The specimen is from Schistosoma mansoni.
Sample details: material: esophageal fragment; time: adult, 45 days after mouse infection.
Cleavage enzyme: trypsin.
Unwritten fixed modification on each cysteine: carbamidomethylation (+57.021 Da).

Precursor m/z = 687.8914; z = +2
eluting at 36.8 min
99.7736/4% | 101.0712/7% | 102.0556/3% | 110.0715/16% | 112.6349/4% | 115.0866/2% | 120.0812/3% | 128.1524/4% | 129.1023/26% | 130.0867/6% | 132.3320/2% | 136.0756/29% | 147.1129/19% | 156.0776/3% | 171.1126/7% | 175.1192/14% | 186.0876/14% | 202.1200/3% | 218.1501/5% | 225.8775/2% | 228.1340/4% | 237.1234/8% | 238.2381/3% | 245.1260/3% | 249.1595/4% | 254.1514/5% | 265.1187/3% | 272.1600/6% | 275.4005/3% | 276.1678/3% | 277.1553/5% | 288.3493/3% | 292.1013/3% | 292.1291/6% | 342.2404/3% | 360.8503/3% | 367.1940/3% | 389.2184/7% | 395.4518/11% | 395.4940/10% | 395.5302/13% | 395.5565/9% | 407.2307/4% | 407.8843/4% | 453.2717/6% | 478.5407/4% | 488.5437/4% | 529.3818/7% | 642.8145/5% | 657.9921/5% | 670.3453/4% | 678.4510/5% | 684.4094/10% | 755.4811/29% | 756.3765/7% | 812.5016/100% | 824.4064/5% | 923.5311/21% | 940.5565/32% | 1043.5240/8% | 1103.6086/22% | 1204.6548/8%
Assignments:
* 147.1129 = y1+
* 529.3818 = y4+
* 755.4811 = y6+
* 812.5016 = y7+
* 940.5565 = y8+
* 1103.6086 = y9+
* 1204.6548 = y10+
* 171.1126 = b2+
* 272.1600 = b3+
* 129.1023 = y1-H2O+
* 130.0867 = y1-NH3+
* 923.5311 = y8-NH3+
* 254.1514 = b3-H2O+
* 186.0876 = QG internal
* 237.1234 = TY-CO internal
* 265.1187 = TY internal
* 292.1291 = YQ internal
* 453.2717 = PELI internal
* 101.0712 = immonium Q
* 102.0556 = immonium E
* 136.0756 = immonium Y
Peptide: IGTYQGPELIRK (99%)
Precursor error: +1.1 ppm
Matched intensity: 63%
Bonds covered: 7 of 11
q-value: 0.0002
Protein: Arginase (Q6WVP6)
Residues: 38-49
Order taken from the database: I1-G2, P7-E8, L9-R11